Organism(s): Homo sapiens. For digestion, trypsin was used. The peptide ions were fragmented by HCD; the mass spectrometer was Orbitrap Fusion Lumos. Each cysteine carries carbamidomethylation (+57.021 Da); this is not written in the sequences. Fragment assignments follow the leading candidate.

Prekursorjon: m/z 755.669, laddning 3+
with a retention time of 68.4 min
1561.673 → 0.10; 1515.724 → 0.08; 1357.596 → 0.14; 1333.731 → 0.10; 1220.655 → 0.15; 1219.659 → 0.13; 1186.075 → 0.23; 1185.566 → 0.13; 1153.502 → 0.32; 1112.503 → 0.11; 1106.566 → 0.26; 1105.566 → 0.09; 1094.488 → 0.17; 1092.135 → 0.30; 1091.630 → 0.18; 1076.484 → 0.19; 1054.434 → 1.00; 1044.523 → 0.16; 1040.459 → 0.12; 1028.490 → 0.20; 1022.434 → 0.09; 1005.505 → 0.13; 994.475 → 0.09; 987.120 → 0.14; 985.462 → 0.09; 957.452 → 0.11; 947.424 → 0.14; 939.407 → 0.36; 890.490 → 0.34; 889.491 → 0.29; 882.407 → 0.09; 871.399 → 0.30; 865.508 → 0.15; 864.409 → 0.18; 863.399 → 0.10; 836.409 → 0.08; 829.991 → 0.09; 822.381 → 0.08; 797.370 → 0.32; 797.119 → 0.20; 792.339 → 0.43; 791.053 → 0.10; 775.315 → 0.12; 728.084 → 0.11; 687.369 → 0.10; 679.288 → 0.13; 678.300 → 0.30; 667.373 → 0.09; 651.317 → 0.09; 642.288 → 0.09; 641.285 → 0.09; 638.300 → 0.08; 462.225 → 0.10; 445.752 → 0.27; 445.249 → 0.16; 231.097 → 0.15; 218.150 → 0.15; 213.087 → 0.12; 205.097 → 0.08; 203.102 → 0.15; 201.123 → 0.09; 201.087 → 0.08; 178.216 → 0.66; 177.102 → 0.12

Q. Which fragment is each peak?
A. 218.150 (y2), 462.225 (y4), 678.300 (y6), 792.339 (y7), 939.407 (y8), 1054.434 (y9), 1153.502 (y10), 1357.596 (y12), 1561.673 (y14), 231.097 (b2), 1112.503 (b10), 201.123 (y2-NH3), 775.315 (y7-NH3), 213.087 (b2-H2O), 947.424 (b9-H2O), 1094.488 (b10-H2O), 203.102 (a2)

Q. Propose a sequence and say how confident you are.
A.
1. ETGSSK(+114.04)GFGFVDFNSEEDAK 99%